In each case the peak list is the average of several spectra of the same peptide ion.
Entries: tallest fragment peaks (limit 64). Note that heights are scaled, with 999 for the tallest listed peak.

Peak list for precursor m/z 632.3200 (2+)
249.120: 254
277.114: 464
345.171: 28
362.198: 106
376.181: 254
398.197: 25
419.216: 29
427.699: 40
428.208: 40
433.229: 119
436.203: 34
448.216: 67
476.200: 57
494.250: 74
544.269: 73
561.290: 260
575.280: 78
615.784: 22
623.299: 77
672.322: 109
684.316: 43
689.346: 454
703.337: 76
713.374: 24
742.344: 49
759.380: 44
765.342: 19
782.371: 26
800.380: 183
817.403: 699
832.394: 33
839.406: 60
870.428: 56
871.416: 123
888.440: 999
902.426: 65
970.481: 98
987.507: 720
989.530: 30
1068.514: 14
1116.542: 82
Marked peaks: 249.120 [a2] | 277.114 [b2] | 345.171 [y6++] | 362.198 [y3] | 376.181 [b3] | 428.208 [internal-EVAQ] | 433.229 [y4] | 436.203 [y8-NH3++] | 494.250 [y9++] | 544.269 [y5-NH3] | 561.290 [y5] | 575.280 [b5] | 623.299 [parent-H2O++] | 672.322 [y6-NH3] | 689.346 [y6] | 703.337 [b6] | 800.380 [y7-NH3] | 817.403 [y7] | 870.428 [y8-H2O] | 871.416 [y8-NH3] | 888.440 [y8] | 902.426 [b8] | 970.481 [y9-NH3] | 987.507 [y9] | 1116.542 [y10]
First choice: FEVAQQQANTK
Certainty: almost certain, 99%
PTMs: none
Elemental formula: C54H86N16O19
Bonds covered: 8 of 10

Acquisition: The specimen is from Zea mays. Spectra were acquired by CID fragmentation.